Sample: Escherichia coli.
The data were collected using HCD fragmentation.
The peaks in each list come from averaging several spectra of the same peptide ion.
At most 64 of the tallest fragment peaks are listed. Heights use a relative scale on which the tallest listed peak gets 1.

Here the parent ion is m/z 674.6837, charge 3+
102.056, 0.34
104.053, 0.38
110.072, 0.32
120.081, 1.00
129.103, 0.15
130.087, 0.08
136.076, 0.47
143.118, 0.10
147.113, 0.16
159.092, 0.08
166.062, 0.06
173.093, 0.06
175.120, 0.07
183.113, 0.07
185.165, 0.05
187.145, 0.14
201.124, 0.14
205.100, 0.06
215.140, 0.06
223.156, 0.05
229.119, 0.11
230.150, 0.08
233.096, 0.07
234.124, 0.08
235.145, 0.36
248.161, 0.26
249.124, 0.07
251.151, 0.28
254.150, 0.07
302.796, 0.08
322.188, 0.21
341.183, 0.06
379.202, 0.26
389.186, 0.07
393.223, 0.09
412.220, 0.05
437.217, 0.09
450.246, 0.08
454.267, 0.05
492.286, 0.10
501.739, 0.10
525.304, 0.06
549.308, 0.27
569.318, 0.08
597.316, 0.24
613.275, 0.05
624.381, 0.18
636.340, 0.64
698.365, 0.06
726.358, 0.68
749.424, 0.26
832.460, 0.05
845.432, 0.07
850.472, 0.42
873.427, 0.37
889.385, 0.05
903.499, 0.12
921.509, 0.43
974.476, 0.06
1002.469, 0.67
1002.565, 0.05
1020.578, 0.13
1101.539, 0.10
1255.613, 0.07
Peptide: LHAAGFEFEVATISGLMTK
Confidence: 0.99
Modified residues: none | Monoisotopic mass: 2021.0292 Da | Species: Escherichia coli | Residues whose order the peaks leave open: L1-H2
Identified fragments: 102.056: imm E, 104.053: imm M, 110.072: imm H, 120.081: imm F, 129.103: y1-H2O, 130.087: y1-NH3, 147.113: y1, 173.093: int. AT, 183.113: int. IS-H2O, 187.145: int. TI-CO, 201.124: int. IS, 205.100: int. GF, 215.140: int. TI, 223.156: a2, 229.119: int. EV, 230.150: y2-H2O, 233.096: int. MT, 248.161: y2, 251.151: b2, 322.188: b3, 379.202: y3, 389.186: int. SGLM, 393.223: b4, 437.217: b8²⁺, 450.246: b5, 492.286: y4, 501.739: b9²⁺, 549.308: y5, 569.318: a6, 597.316: b6, 636.340: y6, 698.365: a7, 726.358: b7, 749.424: y7, 832.460: y8-H2O, 845.432: a8, 850.472: y8, 873.427: b8, 903.499: y9-H2O, 921.509: y9, 974.476: a9, 1002.469: b9, 1002.565: y10-H2O, 1020.578: y10, 1101.539: b10, 1255.613: b12-H2O